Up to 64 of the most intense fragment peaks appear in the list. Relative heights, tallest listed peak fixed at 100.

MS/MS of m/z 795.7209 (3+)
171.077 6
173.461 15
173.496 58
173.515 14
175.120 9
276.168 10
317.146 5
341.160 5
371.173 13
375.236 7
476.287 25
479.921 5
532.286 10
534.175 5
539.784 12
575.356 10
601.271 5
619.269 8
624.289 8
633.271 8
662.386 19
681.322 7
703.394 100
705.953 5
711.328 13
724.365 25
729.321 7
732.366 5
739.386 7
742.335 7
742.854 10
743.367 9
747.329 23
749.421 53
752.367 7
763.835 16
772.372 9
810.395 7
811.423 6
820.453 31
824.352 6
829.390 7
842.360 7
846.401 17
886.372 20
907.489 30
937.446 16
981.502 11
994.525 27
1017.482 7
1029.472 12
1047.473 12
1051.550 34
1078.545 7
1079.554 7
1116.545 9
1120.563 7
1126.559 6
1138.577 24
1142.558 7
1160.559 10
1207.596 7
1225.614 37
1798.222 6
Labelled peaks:
749.421 → y7
1225.614 → y13
1051.550 → y11
820.453 → y8
907.489 → y9
994.525 → y10
476.287 → y4
1138.577 → y12
747.329 → b9
662.386 → y6
846.401 → b10
1029.472 → b13-H2O
1047.473 → b13
276.168 → y2
1160.559 → b14
575.356 → y5
175.120 → y1
619.269 → b8
1142.558 → b14-H2O
729.321 → b9-H2O
1078.545 → y24 2+
1207.596 → y13-H2O
1120.563 → y12-H2O
375.236 → y3
811.423 → y18-NH3 2+
601.271 → b8-H2O
317.146 → b4
Candidate peptides:
#1 ASASSSGAQVGGSISSGSSASSVTVTR - 99%
Modified residues: none | Monoisotopic mass: 2384.1415 Da | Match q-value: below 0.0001 | Precursor neutral mass: 2384.141 Da | Residues whose order the peaks leave open: A1-A3, S5-A8, G11-S13

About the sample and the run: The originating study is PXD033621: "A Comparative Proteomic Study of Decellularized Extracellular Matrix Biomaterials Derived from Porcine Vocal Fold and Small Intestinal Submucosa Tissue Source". The sample was sourced from Sus scrofa. Recorded for this sample: material: vocal fold; treatment: native (not decellularized). For digestion, trypsin was used. Note that the instrument was Orbitrap Fusion.